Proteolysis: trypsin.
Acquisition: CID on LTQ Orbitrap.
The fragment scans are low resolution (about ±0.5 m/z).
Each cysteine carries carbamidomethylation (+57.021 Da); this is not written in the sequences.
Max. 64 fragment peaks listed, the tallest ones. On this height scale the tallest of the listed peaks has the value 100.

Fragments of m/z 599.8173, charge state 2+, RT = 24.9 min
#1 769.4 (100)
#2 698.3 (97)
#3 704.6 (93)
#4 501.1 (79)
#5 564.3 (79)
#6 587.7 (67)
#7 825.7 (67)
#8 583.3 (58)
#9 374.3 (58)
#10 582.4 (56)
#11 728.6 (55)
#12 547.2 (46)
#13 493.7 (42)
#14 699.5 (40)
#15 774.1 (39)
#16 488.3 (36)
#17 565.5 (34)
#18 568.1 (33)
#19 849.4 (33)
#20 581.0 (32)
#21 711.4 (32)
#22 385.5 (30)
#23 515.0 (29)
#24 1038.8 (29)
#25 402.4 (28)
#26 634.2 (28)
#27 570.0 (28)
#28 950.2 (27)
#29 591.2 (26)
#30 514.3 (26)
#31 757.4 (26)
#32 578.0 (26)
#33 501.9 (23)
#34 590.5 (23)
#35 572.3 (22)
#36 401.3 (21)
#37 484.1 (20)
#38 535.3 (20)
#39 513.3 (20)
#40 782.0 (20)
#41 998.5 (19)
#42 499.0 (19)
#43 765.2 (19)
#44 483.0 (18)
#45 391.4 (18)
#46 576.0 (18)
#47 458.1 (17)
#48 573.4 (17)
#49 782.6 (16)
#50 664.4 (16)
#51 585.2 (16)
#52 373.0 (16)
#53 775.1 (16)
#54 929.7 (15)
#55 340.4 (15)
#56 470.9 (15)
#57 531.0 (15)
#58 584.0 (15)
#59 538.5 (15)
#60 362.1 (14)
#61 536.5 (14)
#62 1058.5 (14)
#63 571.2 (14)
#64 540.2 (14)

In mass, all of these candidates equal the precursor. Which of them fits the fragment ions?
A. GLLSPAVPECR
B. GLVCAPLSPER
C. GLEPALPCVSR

B, that is, GLVCAPLSPER.

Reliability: confident
Assignments: y7++ = 385.5, y3+ = 401.3, y4+ = 488.3, y9++ = 515.0, y6+ = 698.3, y6+ M+1 = 699.5, b7+ = 711.4, y7+ = 769.4